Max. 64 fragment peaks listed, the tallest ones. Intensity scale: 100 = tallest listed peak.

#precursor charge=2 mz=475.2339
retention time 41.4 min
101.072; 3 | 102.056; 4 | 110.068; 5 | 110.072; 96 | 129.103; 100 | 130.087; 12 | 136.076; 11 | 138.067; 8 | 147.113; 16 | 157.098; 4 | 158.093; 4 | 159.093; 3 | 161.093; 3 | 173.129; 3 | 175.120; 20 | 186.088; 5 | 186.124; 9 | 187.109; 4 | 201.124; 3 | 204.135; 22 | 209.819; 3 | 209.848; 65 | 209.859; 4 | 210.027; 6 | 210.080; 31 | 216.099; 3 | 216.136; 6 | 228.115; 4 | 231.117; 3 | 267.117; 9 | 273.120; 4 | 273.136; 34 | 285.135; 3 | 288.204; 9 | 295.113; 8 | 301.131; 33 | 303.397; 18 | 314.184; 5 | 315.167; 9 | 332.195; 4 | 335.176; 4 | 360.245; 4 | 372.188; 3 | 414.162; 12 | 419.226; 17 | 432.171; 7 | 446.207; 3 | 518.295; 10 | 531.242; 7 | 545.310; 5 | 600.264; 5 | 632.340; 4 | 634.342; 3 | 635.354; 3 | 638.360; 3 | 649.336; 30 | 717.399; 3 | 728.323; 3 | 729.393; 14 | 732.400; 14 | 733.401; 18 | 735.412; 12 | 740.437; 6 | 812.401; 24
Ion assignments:
| m/z | ion |
|---|---|
| 147.113 | y1 +K |
| 204.135 | y2 +G |
| 332.195 | y3 +Q |
| 419.226 | y4 +S |
| 518.295 | y5 +V |
| 649.336 | y6 +M |
| 812.401 | y7 +Y |
| 301.131 | b2 +HY |
| 432.171 | b3 +M |
| 531.242 | b4 +V |
| 129.103 | y1-H2O |
| 130.087 | y1-NH3 |
| 186.124 | y2-H2O |
| 187.109 | y2-NH3 |
| 314.184 | y3-H2O |
| 315.167 | y3-NH3 |
| 414.162 | b3-H2O |
| 600.264 | b5-H2O |
| 728.323 | b6-H2O |
| 273.136 | a2 |
| 158.093 | int QG-CO |
| 186.088 | int QG |
| 216.099 | int SQ |
| 231.117 | int MV |
| 267.117 | int YM-CO |
| 273.120 | int SQG |
| 295.113 | int YM |
| 372.188 | int VSQG |
| 446.207 | int MVSQ |
| 101.072 | immonium Q |
| 110.072 | immonium H |
| 136.076 | immonium Y |
Sequence: HYMVSQGK
Match confidence: high, 99%
Alternatives: none
Mods: none; Molecular formula: C41H64N12O12S; Monoisotopic mass: 948.4487 Da; Error: +4.7 ppm; Share of listed intensity explained: 64%; Cleavages seen: 7 of 7; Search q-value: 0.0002; From protein: Very long-chain-fatty-acid--CoA ligase bubblegum (bgm, Q9V3S9); Location: 356-363; Order not shown by the fragments: none

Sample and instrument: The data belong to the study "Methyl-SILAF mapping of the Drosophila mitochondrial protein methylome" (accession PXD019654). The sample was sourced from Drosophila melanogaster. The protein sample was treated with trypsin for digestion. MS2 fragmentation method: HCD.